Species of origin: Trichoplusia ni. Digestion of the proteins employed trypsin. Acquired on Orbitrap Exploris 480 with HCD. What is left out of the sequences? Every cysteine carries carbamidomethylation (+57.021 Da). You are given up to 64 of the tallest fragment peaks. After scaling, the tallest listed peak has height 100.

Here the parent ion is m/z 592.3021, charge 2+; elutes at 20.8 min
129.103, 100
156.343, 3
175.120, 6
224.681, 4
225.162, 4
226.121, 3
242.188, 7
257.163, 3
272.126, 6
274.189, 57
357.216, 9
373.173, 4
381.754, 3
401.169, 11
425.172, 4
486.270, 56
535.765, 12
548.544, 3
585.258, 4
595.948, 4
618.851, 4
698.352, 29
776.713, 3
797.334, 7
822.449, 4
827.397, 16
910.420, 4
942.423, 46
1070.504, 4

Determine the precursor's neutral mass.
1182.590 Da [(m/z − 1.00728) × 2].

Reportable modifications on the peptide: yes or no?
None to report.

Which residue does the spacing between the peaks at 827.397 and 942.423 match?
Gap: 115.026 | Match: aspartate (D) | Residue mass: 115.027

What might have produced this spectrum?
IKDEPDPDVR
Match probability: 99%

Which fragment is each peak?
* 175.120 = y1+
* 225.162 = b2-NH3+
* 242.188 = b2+
* 257.163 = y2-NH3+
* 274.189 = y2+
* 357.216 = b3+
* 373.173 = internal KDE
* 425.172 = internal PDPD
* 486.270 = y4+
* 535.765 = y9++
* 698.352 = y6+
* 827.397 = y7+
* 910.420 = b8+
* 942.423 = y8+

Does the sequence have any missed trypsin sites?
Missed cleavages: 1; C-terminal to K2.

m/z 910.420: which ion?
The peak at m/z 910.420 belongs to b8+, i.e. the first 8 residues (IKDEPDPD), charge 1+.